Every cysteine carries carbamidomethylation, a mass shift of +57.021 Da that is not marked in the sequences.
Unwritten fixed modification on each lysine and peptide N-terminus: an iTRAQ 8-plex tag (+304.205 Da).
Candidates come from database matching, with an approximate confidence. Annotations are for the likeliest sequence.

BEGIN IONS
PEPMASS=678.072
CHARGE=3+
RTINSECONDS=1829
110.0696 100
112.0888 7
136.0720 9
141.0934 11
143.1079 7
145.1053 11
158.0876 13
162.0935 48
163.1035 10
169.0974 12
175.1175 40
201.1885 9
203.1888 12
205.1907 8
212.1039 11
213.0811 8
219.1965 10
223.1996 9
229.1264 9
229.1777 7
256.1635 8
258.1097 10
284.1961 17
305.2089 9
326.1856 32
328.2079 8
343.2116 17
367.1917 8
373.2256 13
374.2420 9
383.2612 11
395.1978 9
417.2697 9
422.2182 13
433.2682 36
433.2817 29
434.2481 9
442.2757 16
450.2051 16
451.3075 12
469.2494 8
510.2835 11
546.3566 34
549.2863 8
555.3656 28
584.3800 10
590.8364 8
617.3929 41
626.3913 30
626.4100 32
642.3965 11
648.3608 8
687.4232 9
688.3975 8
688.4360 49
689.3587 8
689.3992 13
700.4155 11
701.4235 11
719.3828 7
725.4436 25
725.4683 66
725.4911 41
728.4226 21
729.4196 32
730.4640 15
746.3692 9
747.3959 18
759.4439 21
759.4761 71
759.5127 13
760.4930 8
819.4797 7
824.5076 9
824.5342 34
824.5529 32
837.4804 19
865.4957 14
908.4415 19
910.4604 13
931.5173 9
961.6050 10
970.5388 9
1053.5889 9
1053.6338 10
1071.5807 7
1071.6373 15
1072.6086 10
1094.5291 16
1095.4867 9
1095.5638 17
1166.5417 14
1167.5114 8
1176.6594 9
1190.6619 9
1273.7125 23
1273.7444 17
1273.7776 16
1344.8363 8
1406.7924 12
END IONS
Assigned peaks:
imm(H): 110.07
b5: 759.48
y7: 725.47
b4: 688.44
b3: 617.39
y1: 175.12
b1: 433.27
b2: 546.36
y8: 824.53
y3-17: 326.19
y6: 626.39
y5: 555.37
y13: 1273.74
int(VAL): 284.20
y3: 343.21
y4: 442.28
b12: 1406.79
int(PGG): 212.10
y9: 961.61
y2-17: 229.13
b9-18: 1053.59
b10-18: 1190.66
imm(R-17): 112.09
Assignment: QLAAAPGGTHVVALVPAR
How sure: high
Modifications: only the fixed ones; Formula: C84[13C]7H154N27[15N]O24; Intensity explained: 41%; Bonds covered: 13 of 17; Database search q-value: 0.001; Observed mass: 2031.194 Da; Order not shown by the fragments: P6-T9, P16-A17

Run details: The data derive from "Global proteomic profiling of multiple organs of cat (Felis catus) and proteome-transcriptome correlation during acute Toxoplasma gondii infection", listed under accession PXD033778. Sampled organism(s): Felis catus. Conditions of this sample: time: 7 days post-infection. Enzymatic digestion was performed using trypsin. Spectrometer: TripleTOF 5600.